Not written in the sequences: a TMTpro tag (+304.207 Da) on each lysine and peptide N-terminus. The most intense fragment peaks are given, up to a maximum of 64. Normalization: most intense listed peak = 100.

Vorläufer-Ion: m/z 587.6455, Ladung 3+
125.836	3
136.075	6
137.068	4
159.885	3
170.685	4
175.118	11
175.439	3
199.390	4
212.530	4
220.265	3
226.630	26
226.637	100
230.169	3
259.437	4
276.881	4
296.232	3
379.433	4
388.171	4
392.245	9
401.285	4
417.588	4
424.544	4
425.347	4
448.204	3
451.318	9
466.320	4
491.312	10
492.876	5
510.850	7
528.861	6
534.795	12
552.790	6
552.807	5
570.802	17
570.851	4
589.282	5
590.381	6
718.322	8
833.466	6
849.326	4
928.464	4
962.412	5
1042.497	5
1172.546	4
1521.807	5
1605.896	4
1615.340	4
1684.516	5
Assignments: 175.118: y1, 589.282: y4, 718.322: y5, 928.464: y7, 1042.497: y9, 392.245: b1, 491.312: b2, 590.381: b3, 833.466: b6, 136.075: imm(Y)
Peptide: SVVEGGPLEHNYR, probability 99%
Mods: only the fixed ones | Chemical formula: C71[13C]7H122N20[15N]2O24 | Calculated monoisotopic mass: 1759.9178 Da | Precursor error: -1.8 ppm | Cleavages seen: 8 of 12 | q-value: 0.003 | Precursor neutral mass: 1759.915 Da | Stretches of unproven order: P7-L8, H10-Y12

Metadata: This sample is of Mus musculus origin. Conditions of this sample: material: tibialis anterior muscle; fraction: 54. The protein sample was treated with trypsin for digestion. Precursors were fragmented using HCD; instrument: Orbitrap Exploris 480.